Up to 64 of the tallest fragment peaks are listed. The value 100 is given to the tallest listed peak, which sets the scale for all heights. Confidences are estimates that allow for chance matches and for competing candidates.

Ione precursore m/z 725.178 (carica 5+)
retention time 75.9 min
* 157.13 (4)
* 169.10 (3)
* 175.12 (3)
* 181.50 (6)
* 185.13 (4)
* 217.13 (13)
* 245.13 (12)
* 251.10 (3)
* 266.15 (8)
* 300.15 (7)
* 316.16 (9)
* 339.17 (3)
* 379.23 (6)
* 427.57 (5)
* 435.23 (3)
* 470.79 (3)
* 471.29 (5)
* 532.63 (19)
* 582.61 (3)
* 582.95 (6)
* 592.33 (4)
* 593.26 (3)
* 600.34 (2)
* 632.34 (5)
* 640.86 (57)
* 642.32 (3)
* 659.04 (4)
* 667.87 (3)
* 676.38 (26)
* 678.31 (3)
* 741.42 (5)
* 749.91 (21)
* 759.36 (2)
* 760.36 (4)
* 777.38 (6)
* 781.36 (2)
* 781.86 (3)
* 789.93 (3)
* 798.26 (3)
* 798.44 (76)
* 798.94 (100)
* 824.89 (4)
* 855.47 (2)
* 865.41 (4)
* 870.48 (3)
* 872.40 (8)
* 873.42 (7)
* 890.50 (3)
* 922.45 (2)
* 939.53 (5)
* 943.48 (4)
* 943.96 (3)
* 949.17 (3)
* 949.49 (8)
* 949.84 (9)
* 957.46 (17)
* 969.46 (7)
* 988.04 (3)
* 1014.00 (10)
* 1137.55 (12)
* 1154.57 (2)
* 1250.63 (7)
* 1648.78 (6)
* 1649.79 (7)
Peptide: LADYTNVPAAHAHGTEPPALPFAPGADRNPAILTR, 0.90
Calculated mass: 3620.8488 Da
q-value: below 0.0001
Organism: Toxoplasma gondii
Precursor neutral mass: 3620.854 Da
Residues whose order the peaks leave open: L1-A2, Y4-N6, P8-E16, G25-D27, R28-T34
Fragment ions: 157.13 is a2 | 169.10 is PA internal | 175.12 is y1 | 185.13 is b2 | 217.13 is PF-CO internal | 245.13 is PF internal | 266.15 is PPA internal | 300.15 is b3 | 316.16 is PFA internal | 379.23 is PPAL internal | 427.57 is y12³⁺ | 470.79 is y8²⁺ | 532.63 is y15³⁺ | 582.61 is b17³⁺ | 582.95 is b17³⁺ 13C | 592.33 is y11²⁺ | 632.34 is y12-NH3²⁺ | 640.86 is y12²⁺ | 667.87 is y13-NH3²⁺ | 676.38 is y13²⁺ | 678.31 is b6 | 749.91 is y14²⁺ | 777.38 is b7 | 789.93 is y15-NH3²⁺ | 798.44 is y15²⁺ | 798.94 is y15²⁺ 13C | 824.89 is b16²⁺ | 873.42 is b17²⁺ | 890.50 is y17²⁺ | 949.17 is y28³⁺ | 957.46 is b19²⁺ | 1014.00 is b20²⁺ | 1648.78 is b16 | 1649.79 is b16 13C

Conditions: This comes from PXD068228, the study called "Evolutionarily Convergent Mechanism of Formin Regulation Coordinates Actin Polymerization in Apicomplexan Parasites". Taxonomy: Toxoplasma gondii ME49. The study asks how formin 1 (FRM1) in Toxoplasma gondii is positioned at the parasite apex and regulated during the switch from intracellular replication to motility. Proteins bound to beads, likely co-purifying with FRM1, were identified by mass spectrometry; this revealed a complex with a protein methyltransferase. The sample: strain: ME49; extract: in-gel tryptic digest. The proteins underwent trypsin digestion. Spectra were acquired on Orbitrap Eclipse.